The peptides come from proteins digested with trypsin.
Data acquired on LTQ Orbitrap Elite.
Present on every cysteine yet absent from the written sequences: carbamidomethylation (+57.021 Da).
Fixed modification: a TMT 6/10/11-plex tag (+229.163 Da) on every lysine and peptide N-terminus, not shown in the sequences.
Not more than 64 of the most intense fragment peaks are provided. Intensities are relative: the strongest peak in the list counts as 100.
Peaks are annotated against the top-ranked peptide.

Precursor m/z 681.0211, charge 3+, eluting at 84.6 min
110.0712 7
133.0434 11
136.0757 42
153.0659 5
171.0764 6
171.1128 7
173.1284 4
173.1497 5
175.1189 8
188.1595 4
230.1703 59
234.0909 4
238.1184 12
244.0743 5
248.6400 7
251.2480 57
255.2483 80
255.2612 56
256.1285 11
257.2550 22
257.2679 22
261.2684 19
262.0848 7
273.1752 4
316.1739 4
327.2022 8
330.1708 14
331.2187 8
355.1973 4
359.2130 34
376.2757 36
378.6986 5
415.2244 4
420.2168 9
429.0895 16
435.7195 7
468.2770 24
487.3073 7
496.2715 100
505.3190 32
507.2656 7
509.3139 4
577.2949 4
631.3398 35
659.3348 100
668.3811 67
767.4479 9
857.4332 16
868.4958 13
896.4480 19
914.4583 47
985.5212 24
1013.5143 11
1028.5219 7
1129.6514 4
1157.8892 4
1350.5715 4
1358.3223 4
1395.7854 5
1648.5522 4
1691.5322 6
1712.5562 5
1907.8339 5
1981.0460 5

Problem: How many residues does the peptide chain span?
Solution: The peptide is 13 residues long.

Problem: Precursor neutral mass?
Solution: Evaluating 3 × (m/z − 1.00728) gives 2040.041 Da.

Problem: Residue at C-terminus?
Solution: Lysine (K)

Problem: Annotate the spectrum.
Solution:
376.28  y1 +K
505.32  y2 +E
668.38  y3 +Y
767.45  y4 +V
868.50  y5 +T
1028.52  y6 +C
359.21  b1 +E
496.27  b2 +H
248.64  b2++
659.33  b3 +Y
330.17  b3++
378.70  b4++ +P
857.43  b5 +T
914.46  b6 +G
1013.51  b7 +V
507.27  b7++
487.31  y2-H2O
420.22  b5-H2O++
896.45  b6-H2O
331.22  a1
468.28  a2
631.34  a3
234.09  internal-CT-CO
238.12  internal-PTG-H2O
244.07  internal-CT-H2O
256.13  internal-PTG
262.08  internal-CT
355.20  internal-PTGV
110.07  Imm-H
133.04  Imm-C(cam)
136.08  Imm-Y
230.17  whole tag

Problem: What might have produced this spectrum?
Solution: EHYPTGVCTVYEK
Match probability: 0.99

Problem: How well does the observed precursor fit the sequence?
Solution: The m/z should be 681.0203 in theory, so the error is +1.1 ppm.

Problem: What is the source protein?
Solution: F-actin-capping protein subunit alpha (A0A3Q2GK86), residues 134 to 146; the same sequence is also encoded elsewhere (other genes: 1).